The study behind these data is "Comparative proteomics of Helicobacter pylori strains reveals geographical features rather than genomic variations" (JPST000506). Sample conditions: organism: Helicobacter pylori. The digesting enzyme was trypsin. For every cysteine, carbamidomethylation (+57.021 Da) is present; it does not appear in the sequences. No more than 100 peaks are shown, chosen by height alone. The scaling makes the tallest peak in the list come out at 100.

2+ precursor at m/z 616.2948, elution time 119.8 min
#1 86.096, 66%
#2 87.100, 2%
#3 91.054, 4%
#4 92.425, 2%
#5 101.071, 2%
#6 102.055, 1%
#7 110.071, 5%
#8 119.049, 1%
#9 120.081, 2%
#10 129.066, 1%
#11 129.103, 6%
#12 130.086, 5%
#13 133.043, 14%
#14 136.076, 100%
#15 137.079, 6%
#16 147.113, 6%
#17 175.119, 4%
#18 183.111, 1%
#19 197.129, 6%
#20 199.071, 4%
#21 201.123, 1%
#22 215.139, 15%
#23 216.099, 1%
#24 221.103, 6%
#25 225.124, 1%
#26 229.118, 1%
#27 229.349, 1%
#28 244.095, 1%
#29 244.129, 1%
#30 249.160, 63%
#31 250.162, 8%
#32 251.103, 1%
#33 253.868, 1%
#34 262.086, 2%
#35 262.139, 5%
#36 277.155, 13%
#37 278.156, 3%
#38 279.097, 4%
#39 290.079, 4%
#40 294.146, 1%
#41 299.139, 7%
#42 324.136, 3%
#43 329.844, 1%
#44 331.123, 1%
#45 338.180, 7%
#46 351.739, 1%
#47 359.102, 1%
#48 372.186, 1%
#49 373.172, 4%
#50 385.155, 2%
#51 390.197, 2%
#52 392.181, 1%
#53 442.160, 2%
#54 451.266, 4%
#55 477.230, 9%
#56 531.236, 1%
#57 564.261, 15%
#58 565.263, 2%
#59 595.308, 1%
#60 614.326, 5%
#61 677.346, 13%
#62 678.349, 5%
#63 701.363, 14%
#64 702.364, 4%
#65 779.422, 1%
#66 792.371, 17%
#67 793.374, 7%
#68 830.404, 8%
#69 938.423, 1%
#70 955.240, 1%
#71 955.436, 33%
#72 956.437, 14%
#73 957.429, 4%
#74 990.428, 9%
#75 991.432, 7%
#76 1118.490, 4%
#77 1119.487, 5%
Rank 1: LYYN[+0.9840]LSSQDK
Estimated confidence: 0.99
Alternative assignments: n/a
Mods: deamidation on N4
Chemical formula: C55H82N12O20
Calculated mass: 1230.5768 Da
Error: -1.4 ppm
Matched intensity: 73%
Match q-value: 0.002
Precursor neutral mass: 1230.575 Da
Fragment assignments:
- y1, 147.11
- y2, 262.14
- y3, 390.20
- y4, 477.23
- y5, 564.26
- y6, 677.35
- y7, 792.37
- y8, 955.44
- y9, 1118.49
- b2, 277.16
- y1-H2O, 129.10
- y1-NH3, 130.09
- y2-H2O, 244.13
- y3-H2O, 372.19
- y3-NH3, 373.17
- a2, 249.16
- int LS-H2O, 183.11
- int LS, 201.12
- int SQ, 216.10
- int N[+0.9840]L, 229.12
- int QD, 244.10
- int YN[+0.9840]-CO, 251.10
- int YN[+0.9840], 279.10
- int SQD, 331.12
- int YN[+0.9840]L, 392.18
- int YYN[+0.9840], 442.16
- L/I immonium, 86.10
- Q immonium, 101.07
- Y immonium, 136.08
- L/I immonium isotope, 87.10
- Y immonium isotope, 137.08
- a2 isotope, 250.16
- b2 isotope, 278.16
- y5 isotope, 565.26
- y6 isotope, 678.35
- y7 isotope, 793.37
- y8 isotope, 956.44
- y9 isotope, 1119.49